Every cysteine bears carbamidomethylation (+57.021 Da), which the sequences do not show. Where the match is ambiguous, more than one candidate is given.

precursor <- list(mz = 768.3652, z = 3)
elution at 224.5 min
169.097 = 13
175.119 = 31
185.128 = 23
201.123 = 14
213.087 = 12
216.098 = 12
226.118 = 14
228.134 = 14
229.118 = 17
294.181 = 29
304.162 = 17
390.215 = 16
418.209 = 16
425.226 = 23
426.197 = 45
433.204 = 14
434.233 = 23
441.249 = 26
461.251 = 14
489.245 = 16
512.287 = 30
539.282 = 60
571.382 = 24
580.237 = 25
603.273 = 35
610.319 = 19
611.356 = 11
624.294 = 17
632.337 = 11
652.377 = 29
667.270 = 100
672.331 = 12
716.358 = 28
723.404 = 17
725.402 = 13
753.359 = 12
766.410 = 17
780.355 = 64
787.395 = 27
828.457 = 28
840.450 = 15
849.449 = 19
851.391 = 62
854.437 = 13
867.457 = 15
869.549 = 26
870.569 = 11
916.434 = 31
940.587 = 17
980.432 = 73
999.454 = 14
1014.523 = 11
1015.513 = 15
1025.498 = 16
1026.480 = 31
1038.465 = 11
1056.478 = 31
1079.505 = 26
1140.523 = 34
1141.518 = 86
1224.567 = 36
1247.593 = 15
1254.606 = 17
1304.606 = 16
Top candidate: GGVGFAYEFAGPAVEALSM[Oxidation]EER
Confidence: 0.90
Modifications: oxidation on M19 | Molecular formula: C102H151N25O34S | Monoisotopic mass: 2302.0576 Da | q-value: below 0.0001
Fragment assignments:
175.119: y1
226.118: int AGP
304.162: y2
390.215: a5
418.209: b5
426.197: y7^2+
433.204: y3
461.251: a6
489.245: b6
580.237: y4
603.273: y5-64
624.294: y11^2+
667.270: y5
716.358: y6-64
780.355: y6
787.395: y7-64
851.391: y7
916.434: y8-64
980.432: y8
999.454: b10
1038.465: b11-18
1056.478: b11
1079.505: y9
1224.567: b13
1247.593: y11
1304.606: y12

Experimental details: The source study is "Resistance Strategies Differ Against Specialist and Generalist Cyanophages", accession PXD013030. Sample details: organism: Synechococcus; treatment: cyanophage infection. Digestion was done with trypsin. Spectra from Q Exactive, fragmentation method HCD.